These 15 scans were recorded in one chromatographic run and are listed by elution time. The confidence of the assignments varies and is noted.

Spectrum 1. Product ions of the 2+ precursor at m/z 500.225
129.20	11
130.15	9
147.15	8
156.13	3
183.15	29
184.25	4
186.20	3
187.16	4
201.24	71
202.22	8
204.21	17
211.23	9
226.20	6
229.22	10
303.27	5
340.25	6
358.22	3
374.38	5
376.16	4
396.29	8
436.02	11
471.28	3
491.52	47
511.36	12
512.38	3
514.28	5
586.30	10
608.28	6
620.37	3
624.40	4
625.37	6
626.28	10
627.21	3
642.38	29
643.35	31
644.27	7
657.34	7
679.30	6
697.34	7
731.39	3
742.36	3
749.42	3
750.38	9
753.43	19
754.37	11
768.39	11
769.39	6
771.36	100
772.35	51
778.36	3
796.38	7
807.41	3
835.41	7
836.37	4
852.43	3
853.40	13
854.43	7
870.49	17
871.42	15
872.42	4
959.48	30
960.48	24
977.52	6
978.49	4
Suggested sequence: EVEMDAVGK and a sodium ion in place of a proton (+21.982 Da), position not fixed by the fragments (strong, 90%)
Identified fragments: y7+ (771.36); a2+ (201.24); y7+ M+1 (772.35); precursor-H2O++ (491.52); y6+ (642.38); y7-H2O+ (753.43); y2+ (204.21); y8+ (870.49); b8+ (853.40); y5+ (511.36); y8++ (436.02); a7+ (768.39); y1-H2O+ (129.20); b5+ (626.28); b2+ (229.22); b2-H2O+ (211.23); y1+ (147.15); b6+ (697.34); b8-H2O+ (835.41); b8+ M+1 (854.43); b7+ (796.38); b6-H2O+ (679.30); b3-H2O+ (340.25); y6-NH3+ (625.37); b5-H2O+ (608.28); y4+ (374.38); y3+ (303.27); b8-H2O+ M+1 (836.37); y2-NH3+ (187.16); y6-H2O+ (624.40); y5+ M+1 (512.38); y2-H2O+ (186.20); b4-H2O+ (471.28); b7-H2O+ (778.36); b5+ M+1 (627.21); y8-H2O+ (852.43); b3+ (358.22)

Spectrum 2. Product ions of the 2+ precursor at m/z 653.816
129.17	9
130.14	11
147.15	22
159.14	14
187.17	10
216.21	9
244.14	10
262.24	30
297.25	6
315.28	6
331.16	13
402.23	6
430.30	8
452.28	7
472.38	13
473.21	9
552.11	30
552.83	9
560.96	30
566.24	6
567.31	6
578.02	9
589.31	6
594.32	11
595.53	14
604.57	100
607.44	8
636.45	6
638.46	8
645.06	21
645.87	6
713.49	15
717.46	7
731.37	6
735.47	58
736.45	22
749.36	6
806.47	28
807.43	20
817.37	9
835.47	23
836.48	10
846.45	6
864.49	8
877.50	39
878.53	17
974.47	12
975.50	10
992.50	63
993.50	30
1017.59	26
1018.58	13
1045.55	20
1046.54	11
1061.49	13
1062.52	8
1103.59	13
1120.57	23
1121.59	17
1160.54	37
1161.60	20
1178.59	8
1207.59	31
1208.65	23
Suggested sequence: not identified

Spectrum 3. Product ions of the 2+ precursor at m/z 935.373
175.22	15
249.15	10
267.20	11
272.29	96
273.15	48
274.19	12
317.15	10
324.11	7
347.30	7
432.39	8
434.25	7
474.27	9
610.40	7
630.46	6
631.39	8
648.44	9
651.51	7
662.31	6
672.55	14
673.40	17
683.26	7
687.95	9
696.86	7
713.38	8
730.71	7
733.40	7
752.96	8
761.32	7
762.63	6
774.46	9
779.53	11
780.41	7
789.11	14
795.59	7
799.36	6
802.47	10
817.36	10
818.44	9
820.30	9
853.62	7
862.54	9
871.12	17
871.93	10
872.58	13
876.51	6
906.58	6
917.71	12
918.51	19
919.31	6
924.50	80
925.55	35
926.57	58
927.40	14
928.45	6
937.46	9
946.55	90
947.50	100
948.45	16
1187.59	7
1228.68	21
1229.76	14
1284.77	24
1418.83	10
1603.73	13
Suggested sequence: EHGQC[+57.0215]ADVDEC[+57.0215]SLAEK with a sodium ion in place of a proton (+21.982 Da) (unlocalised) (strong, 90%)
Identified fragments: precursor-H2O++ (926.57); y15++ (871.12); y14+ (1603.73); b2+ (267.20); y14++ or b7-H2O+ (802.47); b2-H2O+ (249.15); b7+ (820.30); y3+ (347.30); b4-H2O+ (434.25); y10+ (1187.59); b3+ (324.11); b6+ (683.26); b11++ (662.31)

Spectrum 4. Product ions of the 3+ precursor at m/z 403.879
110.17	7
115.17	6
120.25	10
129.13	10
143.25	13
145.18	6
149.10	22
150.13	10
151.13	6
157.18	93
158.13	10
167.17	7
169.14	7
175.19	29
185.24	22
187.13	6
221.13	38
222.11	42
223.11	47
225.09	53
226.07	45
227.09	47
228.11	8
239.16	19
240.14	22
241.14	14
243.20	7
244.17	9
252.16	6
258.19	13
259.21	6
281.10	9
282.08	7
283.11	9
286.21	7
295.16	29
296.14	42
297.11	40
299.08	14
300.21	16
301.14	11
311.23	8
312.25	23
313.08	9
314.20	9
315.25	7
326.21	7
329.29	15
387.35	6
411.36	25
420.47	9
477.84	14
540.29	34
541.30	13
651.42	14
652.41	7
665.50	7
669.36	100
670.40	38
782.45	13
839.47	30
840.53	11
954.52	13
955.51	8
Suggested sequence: ALAN[+0.9840]GIEEVHR (strong, 90%)
Residues the ladder does not order: A1-L2
Identified fragments: y5+ (669.36); a2+ or y1-H2O+ (157.18); y4+ (540.29); y7+ (839.47); y2-NH3+ (295.16); y1+ (175.19); y3+ (411.36); y2+ (312.25); b2+ (185.24); y8++ (477.84); y5-H2O+ (651.42); y8+ (954.52); y6+ (782.45); y7+ M+1 (840.53); y7++ (420.47); y8+ M+1 (955.51); imm. H (110.17); y5-H2O++ (326.21); b2-H2O+ (167.17)

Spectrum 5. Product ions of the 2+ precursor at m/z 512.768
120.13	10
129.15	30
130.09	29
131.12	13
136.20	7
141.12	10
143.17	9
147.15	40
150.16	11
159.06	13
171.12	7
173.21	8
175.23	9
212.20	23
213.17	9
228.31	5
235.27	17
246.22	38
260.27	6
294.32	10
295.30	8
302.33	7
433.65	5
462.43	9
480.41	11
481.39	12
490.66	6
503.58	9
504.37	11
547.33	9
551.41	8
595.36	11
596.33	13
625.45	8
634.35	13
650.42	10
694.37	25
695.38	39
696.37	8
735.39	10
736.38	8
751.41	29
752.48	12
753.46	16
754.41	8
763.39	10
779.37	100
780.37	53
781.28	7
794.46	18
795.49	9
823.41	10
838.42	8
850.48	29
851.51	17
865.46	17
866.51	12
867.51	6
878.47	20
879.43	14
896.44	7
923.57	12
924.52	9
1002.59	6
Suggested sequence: TGLQEVEVK with a sodium ion in place of a proton (+21.982 Da); the site is not settled (strong, 90%)
Identified fragments: b7+ (779.37); b7+ M+1 (780.37); y1+ (147.15); y2+ (246.22); y1-H2O+ (129.15); a7+ (751.41); a8+ (850.48); b8+ (878.47); y6+ (753.46); b8+ M+1 (879.43); b2+ (159.06); y7+ (866.51); y8+ (923.57); b6+ (650.42); b2-H2O+ (141.12); y6-H2O+ (735.39); y8++ (462.43); y5+ (625.45); y6+ M+1 (754.41); b5+ (551.41); y7+ M+1 (867.51); y7++ (433.65); y2-H2O+ (228.31)

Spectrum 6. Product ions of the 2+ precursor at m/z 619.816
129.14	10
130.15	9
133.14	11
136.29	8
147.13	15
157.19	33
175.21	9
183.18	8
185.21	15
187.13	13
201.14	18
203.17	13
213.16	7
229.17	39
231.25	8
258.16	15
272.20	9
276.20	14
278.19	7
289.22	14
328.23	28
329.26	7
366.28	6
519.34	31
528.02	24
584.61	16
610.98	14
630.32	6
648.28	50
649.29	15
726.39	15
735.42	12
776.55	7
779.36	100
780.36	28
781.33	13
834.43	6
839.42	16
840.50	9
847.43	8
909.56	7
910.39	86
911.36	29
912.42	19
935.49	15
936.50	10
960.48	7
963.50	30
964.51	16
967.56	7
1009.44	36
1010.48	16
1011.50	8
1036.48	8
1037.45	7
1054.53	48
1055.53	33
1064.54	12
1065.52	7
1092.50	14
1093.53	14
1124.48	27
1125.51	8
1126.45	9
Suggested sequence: ALSQLAEVEEK plus a sodium ion in place of a proton (+21.982 Da), site not determined (strong, 90%)
Identified fragments: y9+ (1054.53); a2+ (157.19); y9+ M+1 (1055.53); b9+ (963.50); y5++ (328.23); y9++ (528.02); b9+ M+1 (964.51); y7+ (839.42); a9+ (935.49); y2-H2O+ (258.16); y6+ (726.39); b2+ (185.21); y1+ (147.13); b10+ (1092.50); precursor-H2O++ (610.98); y2+ (276.20); b7+ (735.42); a10+ (1064.54); y1-H2O+ (129.14); y7+ M+1 (840.50); b3+ (272.20); y9-H2O+ (1036.48); y8+ (967.56); b8+ (834.43)

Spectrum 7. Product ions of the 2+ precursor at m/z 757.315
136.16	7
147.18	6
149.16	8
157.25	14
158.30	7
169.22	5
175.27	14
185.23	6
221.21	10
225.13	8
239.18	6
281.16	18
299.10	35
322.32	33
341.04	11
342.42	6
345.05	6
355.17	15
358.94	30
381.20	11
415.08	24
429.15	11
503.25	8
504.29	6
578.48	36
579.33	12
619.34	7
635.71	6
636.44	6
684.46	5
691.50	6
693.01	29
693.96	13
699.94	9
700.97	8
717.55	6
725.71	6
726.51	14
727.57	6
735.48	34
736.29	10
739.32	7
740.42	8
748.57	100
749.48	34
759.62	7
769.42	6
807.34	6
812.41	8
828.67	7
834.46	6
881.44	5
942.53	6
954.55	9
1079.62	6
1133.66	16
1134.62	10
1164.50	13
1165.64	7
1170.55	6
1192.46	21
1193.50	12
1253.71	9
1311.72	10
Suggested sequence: unknown

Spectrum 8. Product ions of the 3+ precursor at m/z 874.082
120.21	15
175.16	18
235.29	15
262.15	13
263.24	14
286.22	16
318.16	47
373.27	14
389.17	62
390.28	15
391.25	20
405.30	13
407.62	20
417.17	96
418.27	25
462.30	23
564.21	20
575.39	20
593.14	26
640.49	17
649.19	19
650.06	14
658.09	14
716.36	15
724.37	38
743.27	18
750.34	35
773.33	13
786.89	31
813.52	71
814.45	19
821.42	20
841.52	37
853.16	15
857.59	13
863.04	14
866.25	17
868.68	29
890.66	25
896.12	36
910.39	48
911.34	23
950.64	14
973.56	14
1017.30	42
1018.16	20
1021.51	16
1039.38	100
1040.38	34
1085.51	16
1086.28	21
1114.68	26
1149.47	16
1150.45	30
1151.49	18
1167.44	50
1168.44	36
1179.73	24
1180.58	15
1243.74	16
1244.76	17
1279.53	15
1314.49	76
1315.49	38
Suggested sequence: no reliable match

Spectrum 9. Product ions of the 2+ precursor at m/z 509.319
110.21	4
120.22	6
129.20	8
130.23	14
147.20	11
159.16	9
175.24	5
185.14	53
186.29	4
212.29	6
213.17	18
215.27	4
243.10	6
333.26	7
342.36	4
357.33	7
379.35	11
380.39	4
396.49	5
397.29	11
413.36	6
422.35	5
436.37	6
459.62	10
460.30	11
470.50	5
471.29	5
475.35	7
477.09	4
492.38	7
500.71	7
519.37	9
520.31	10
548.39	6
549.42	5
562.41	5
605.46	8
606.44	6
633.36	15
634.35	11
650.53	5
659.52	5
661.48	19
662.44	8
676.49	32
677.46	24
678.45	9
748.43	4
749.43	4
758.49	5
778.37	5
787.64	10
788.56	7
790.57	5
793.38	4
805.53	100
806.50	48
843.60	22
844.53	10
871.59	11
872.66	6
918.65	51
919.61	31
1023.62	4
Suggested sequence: none found

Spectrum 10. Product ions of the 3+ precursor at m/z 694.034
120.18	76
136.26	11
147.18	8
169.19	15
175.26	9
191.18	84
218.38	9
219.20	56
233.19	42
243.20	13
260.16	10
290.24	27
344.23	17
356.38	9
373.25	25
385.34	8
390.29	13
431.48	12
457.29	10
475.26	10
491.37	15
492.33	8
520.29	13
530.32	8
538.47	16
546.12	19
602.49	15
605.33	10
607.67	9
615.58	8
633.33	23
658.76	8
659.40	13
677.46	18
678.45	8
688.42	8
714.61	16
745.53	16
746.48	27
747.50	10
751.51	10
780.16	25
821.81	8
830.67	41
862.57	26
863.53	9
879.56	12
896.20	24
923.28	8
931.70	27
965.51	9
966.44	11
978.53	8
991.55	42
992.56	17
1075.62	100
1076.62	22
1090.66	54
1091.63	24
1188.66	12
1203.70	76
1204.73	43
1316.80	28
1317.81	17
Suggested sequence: AFAMTNQILVEK[+57.0215]SVTGWK (strong, 90%)
Residues the ladder does not order: A1-F2, N6-Q7, S13-V14, G16-W17
Identified fragments: a2+ (191.18); y10+ (1203.70); imm. F (120.18); b2+ (219.20); y9+ (1090.66); y10+ M+1 (1204.73); y8+ (991.55); y14++ (830.67); y11+ (1316.80); y16++ (931.70); b3+ (290.24); y7+ (862.57); y13++ (780.16); y3-NH3+ (373.25); y15++ (896.20); y9+ M+1 (1091.63); y9++ (546.12); y6+ (677.46); y11+ M+1 (1317.81); y8+ M+1 (992.56); y10++ (602.49); y4+ (491.37); y3+ (390.29); y7+ M+1 (863.53); y6+ M+1 (678.45); precursor-H2O+++ (688.42); y1+ (147.18); y16-H2O+++ (615.58); y11++ (658.76)

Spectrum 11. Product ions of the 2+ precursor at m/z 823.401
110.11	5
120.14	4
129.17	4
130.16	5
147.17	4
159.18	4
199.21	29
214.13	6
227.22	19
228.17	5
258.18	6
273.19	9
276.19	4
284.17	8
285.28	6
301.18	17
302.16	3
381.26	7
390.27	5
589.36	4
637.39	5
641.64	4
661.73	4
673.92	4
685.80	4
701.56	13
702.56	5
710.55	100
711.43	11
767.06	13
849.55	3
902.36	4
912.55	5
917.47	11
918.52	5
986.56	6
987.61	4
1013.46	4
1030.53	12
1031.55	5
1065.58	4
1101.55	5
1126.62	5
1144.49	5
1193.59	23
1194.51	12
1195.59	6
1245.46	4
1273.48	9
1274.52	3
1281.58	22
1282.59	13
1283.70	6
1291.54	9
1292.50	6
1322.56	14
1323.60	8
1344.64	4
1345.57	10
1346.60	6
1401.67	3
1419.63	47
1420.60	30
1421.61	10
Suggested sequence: ILPEYLSNWTMEK with a sodium ion in place of a proton (+21.982 Da) (unlocalised) (strong, 90%)
Identified fragments: y11++ (710.55); y11+ (1419.63); y11+ M+1 (1420.60); a2+ (199.21); y9+ (1193.59); b2+ (227.22); y10+ (1322.56); y12++ (767.06); y11-H2O++ or a6+ (701.56); y8+ (1030.53); y9+ M+1 (1194.51); y7+ (917.47); y10+ M+1 (1323.60); y8+ M+1 (1031.55); y1-NH3+ (130.16); y7+ M+1 (918.52); b8-H2O+ (912.55); y8-NH3+ (1013.46); y1+ (147.17); imm. W (159.18); y10++ (661.73); y1-H2O+ (129.17); y11-H2O+ (1401.67)

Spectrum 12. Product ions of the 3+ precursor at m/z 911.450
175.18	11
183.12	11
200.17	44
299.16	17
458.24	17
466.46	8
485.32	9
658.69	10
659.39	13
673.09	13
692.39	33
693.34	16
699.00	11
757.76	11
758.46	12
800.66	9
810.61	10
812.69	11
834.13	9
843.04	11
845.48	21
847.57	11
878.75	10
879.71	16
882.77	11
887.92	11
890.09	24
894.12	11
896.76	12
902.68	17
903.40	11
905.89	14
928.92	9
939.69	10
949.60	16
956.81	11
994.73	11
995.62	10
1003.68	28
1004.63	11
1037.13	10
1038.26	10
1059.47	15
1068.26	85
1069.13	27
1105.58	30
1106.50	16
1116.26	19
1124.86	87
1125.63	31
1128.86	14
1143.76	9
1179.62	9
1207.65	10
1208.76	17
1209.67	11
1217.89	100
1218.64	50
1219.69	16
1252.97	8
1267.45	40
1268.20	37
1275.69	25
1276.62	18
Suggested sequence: AQVWLEQVC[+57.0215]AHLGLGVQEPHPGER plus a sodium ion in place of a proton (+21.982 Da), site not determined (strong, 90%)
Identified fragments: y21++ (1217.89); y20++ (1124.86); y19++ (1068.26); y11+ (1218.64); b2+ (200.17); y22++ (1267.45); y6+ (692.39); y10+ (1105.58); y12+ (1275.69); y12+ M+1 (1276.62); y4+ (458.24); b3+ (299.16); y21-H2O++ (1208.76); y10+ M+1 (1106.50); y6+ M+1 (693.34); y8+ (949.60); y11+ M+1 (1219.69); b11++ (673.09); b17++ (956.81); b15++ (843.04); b13++ (757.76); y1+ (175.18); b2-NH3+ (183.12); b10+ (1207.65); a10+ (1179.62); b4+ (485.32); b15-H2O++ (834.13)

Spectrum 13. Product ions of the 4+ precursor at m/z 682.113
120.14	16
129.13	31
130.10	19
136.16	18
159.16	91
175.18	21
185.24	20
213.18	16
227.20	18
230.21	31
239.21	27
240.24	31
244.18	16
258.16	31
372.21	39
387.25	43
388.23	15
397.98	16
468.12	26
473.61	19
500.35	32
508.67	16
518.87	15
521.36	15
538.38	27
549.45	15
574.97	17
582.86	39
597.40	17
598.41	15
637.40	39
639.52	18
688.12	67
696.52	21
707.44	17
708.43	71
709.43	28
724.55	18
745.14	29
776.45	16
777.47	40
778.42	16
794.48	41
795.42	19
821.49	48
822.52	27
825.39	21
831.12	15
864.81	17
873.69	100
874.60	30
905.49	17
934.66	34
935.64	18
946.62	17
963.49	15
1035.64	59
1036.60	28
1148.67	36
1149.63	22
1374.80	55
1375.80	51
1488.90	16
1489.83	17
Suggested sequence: QKPLVNNWPC[+57.0215]NPELTLIAHLPDR (very strong, 99%)
Residues the ladder does not order: Q1-K2, P3-N7, P21-D22
Identified fragments: y15++ (873.69); imm. W (159.16); y6+ (708.43); y12++ (688.12); y9+ (1035.64); y12+ (1374.80); y12+ M+1 (1375.80); y7+ (821.49); y3+ (387.25); b7+ (794.48); b7-NH3+ (777.47); y15+++ (582.86); y5+ (637.40); y10+ (1148.67); y8+ (934.66); y4+ (500.35); b2++ (129.13); y13++ (745.14); y9+ M+1 (1036.60); y6+ M+1 (709.43); y7+ M+1 (822.52); b2-H2O+ (239.21); a5+ (538.38); y8++ (468.12); y10+ M+1 (1149.63); y14++ (825.39); y1+ (175.18); b7+ M+1 (795.42); y8+ M+1 (935.64); y11++ (639.52); y13+ M+1 (1489.83); y10++ (574.97); b7++ (397.98); b7-NH3+ M+1 (778.42); y13+ (1488.90); b7-H2O+ (776.45); b8-NH3+ (963.49); y3+ M+1 (388.23); b5-NH3+ (549.45)

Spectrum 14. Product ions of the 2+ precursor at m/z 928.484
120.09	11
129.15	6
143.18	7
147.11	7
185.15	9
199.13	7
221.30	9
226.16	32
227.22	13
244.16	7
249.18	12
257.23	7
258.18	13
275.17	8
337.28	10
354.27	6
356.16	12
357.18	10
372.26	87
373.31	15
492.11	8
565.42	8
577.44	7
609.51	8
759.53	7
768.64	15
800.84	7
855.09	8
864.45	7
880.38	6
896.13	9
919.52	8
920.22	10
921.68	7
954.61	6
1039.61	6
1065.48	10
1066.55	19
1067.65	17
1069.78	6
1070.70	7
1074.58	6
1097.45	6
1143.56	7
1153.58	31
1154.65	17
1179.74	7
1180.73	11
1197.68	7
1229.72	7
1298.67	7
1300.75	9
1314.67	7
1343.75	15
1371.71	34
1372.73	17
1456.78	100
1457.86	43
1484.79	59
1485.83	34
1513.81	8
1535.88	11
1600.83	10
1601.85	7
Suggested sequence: AALSGGTTMIIDFAIPQK + a sodium ion in place of a proton (+21.982 Da) (site open) (strong, 90%)
Identified fragments: y13+ (1456.78); y3+ (372.26); b15+ (1484.79); y13+ M+1 (1457.86); b14+ (1371.71); b15+ M+1 (1485.83); b12+ (1153.58); y9+ (1066.55); b12+ M+1 (1154.65); b14+ M+1 (1372.73); a14+ (1343.75); y3+ M+1 (373.31); y2-NH3+ (258.18); imm. F (120.09); y10-NH3+ (1180.73); y15+ (1600.83); b13+ (1300.75); y2+ (275.17); y14+ (1513.81); precursor-H2O++ (919.52); y15+ M+1 (1601.85); y11+ (1298.67); y15++ (800.84); y2-H2O+ (257.23); y1+ (147.11); y10-H2O+ (1179.74); y10+ (1197.68); b2+ (143.18); y1-H2O+ (129.15); y3-H2O+ (354.27)

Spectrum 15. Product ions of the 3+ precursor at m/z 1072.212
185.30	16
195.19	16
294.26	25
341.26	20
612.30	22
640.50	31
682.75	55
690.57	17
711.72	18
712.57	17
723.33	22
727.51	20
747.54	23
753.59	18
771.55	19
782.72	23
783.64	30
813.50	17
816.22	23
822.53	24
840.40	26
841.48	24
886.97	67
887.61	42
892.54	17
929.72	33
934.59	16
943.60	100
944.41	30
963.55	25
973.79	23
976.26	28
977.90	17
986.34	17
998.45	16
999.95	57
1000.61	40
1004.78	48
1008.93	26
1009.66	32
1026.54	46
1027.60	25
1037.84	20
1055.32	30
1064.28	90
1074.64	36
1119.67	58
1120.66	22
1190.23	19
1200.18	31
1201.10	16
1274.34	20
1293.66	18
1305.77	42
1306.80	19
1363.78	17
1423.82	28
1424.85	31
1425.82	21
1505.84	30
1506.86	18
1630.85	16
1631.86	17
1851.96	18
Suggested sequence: unassigned

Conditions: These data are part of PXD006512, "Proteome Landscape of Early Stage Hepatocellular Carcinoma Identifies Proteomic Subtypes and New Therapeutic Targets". Material from Homo sapiens was analysed. The digest was prepared with trypsin. The spectra come from Orbitrap Fusion, and fragmentation was by HCD. Fragment tolerance: 0.5 m/z.